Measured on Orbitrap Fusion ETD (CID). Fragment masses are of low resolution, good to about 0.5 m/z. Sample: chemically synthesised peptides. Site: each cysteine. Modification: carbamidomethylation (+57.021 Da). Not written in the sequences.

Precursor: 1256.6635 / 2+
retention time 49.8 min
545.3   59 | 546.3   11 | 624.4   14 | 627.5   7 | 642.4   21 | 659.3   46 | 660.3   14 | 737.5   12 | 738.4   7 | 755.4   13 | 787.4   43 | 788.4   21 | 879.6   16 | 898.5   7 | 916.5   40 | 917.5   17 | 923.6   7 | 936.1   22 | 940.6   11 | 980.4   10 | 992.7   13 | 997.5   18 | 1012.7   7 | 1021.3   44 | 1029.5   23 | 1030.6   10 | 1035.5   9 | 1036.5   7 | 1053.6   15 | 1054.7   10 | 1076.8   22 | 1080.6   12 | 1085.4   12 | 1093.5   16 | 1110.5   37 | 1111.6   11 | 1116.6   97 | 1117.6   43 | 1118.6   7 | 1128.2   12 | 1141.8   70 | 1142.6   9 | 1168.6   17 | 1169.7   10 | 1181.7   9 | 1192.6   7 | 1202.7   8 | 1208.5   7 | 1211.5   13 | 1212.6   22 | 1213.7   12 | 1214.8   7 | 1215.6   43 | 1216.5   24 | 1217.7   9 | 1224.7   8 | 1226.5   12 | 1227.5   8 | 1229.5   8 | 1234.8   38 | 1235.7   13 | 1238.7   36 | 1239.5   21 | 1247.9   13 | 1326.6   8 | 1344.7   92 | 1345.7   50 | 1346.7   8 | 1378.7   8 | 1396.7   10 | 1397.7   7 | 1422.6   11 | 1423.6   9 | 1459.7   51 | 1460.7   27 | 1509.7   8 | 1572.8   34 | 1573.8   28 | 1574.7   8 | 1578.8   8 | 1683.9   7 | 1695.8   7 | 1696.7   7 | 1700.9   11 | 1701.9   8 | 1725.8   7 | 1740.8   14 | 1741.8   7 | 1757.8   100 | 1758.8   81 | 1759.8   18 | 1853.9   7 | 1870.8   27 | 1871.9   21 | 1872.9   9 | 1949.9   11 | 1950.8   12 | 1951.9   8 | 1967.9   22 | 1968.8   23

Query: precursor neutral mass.
2511.312 Da, where the mass equals 2 times (m/z − 1.00728).

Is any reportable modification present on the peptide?
The answer is no.

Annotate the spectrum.
545.3 y4+ | 659.3 y5+ | 787.4 y6+ | 916.5 y7+ | 1029.5 y8+ | 1116.6 y9+ | 1215.6 y10+ | 1344.7 y11+ | 1459.7 y12+ | 1572.8 y13+ | 1700.9 y14+ | 1757.8 y15+ | 879.6 y15++ | 1870.8 y16+ | 936.1 y16++ | 992.7 y17++ | 1021.3 y18++ | 1141.8 y20++ | 642.4 b6+ | 755.4 b7+ | 940.6 b9+ | 1053.6 b10+ | 1168.6 b11+ | 1396.7 b13+ | 1725.8 b16+ | 898.5 y7-H2O+ | 1326.6 y11-H2O+ | 1683.9 y14-NH3+ | 1740.8 y15-NH3+ | 624.4 b6-H2O+ | 737.5 b7-H2O+ | 923.6 b9-NH3+ | 1035.5 b10-H2O+ | 1378.7 b13-H2O+ | 1578.8 b15-H2O+ | 1247.9 precursor-H2O++ | 546.3 y4+ M+1 | 660.3 y5+ M+1 | 788.4 y6+ M+1 | 917.5 y7+ M+1 | 1030.6 y8+ M+1 | 1054.7 b10+ M+1 | 1117.6 y9+ M+1 | 1169.7 b11+ M+1 | 1216.5 y10+ M+1 | 1345.7 y11+ M+1 | 1397.7 b13+ M+1 | 1460.7 y12+ M+1 | 1573.8 y13+ M+1 | 1701.9 y14+ M+1 | 1741.8 y15-NH3+ M+1 | 1758.8 y15+ M+1 | 1871.9 y16+ M+1

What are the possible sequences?
TELQGLIGQLDEVSLEKNPCIR, probability 99%

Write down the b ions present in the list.
b6, b7, b9, b10, b11, b13 and b16.

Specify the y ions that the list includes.
y4, y5, y6, y7, y8, y9, y10, y11, y12, y13, y14, y15, y16, y17, y18 and y20.

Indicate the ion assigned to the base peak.
m/z 1757.8 is assigned as y15+, that is, the last 15 residues (GQLDEVSLEKNPCIR), charge 1+.